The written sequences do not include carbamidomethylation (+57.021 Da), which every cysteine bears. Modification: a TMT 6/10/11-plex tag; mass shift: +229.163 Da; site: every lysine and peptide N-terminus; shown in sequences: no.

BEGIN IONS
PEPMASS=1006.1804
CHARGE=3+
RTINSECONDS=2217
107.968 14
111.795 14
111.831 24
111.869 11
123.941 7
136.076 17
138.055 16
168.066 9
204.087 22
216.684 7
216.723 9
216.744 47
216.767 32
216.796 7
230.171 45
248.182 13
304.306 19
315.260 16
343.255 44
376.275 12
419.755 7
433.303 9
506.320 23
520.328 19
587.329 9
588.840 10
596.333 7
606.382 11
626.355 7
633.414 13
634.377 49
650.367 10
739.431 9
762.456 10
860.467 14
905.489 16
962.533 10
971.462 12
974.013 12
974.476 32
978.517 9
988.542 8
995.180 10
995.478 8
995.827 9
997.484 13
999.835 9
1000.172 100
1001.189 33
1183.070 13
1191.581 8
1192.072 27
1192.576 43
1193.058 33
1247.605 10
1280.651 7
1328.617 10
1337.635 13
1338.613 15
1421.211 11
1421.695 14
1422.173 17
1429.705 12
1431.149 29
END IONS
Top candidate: no confident match
Observed mass: 3015.519 Da

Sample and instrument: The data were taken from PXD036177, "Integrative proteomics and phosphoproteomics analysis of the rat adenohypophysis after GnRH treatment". The biological material was derived from Rattus norvegicus. Conditions of this sample: material: adenohypophysis; multiplexed conditions: negative control and GnRH (gonadorelin) treated. Proteins were proteolysed with trypsin. Instrument and fragmentation method: Q Exactive HF, HCD.